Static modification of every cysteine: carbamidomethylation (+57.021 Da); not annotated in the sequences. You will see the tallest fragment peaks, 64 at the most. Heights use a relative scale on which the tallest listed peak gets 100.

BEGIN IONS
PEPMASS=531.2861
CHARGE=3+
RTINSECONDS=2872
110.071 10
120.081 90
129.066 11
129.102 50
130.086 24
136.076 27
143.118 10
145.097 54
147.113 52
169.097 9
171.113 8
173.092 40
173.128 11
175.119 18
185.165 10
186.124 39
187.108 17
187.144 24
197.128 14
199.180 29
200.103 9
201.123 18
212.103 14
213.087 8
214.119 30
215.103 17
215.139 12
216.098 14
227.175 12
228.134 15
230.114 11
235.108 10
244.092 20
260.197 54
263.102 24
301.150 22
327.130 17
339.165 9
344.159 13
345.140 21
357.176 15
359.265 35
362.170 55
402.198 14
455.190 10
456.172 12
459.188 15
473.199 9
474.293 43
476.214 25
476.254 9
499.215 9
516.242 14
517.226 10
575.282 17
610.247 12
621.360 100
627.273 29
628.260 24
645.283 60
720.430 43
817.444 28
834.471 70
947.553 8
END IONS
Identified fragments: 147.113: y1 | 260.197: y2 | 359.265: y3 | 474.293: y4 | 621.360: y5 | 720.430: y6 | 834.471: y7 | 947.553: y8 | 173.092: b2 | 301.150: b3 | 402.198: b4 | 516.242: b5 | 645.283: b6 | 129.102: y1-H2O | 130.086: y1-NH3 | 817.444: y7-NH3 | 499.215: b5-NH3 | 627.273: b6-H2O | 628.260: b6-NH3 | 145.097: a2 | 186.124: internal-NV-CO | 187.108: internal-DV-CO | 200.103: internal-AQ | 212.103: internal-QT-H2O | 214.119: internal-NV | 215.103: internal-DV | 216.098: internal-TN | 228.134: internal-LN | 230.114: internal-QT | 235.108: internal-FD-CO | 244.092: internal-NE | 263.102: internal-FD | 327.130: internal-TNE-H2O | 339.165: internal-NEL-H2O | 344.159: internal-QTN | 345.140: internal-TNE | 357.176: internal-NEL | 362.170: internal-VFD | 473.199: internal-QTNE | 476.214: internal-NVFD | 120.081: imm. F
Best candidate: TAQTNELNVFDVLK, probability 99%
PTMs: none; Molecular formula: C70H114N18O24; Monoisotopic mass: 1590.8253 Da; Explained intensity: 80%; Bonds covered: 12 of 13; Protein match: Large ribosomal subunit protein uL4 (rplD, C7GD04); Location: 174-187; Taxon: Roseburia intestinalis

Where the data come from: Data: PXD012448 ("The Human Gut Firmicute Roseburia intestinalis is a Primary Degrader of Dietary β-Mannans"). The sample under study is from Roseburia intestinalis L1-82. Sample details: strain: L1-82; genome: PRJNA30005; medium: YCFA with 0.5% glucose; time: mid-exponential phase. Proteins were cut into peptides with trypsin. Spectra were recorded on Q Exactive using HCD fragmentation.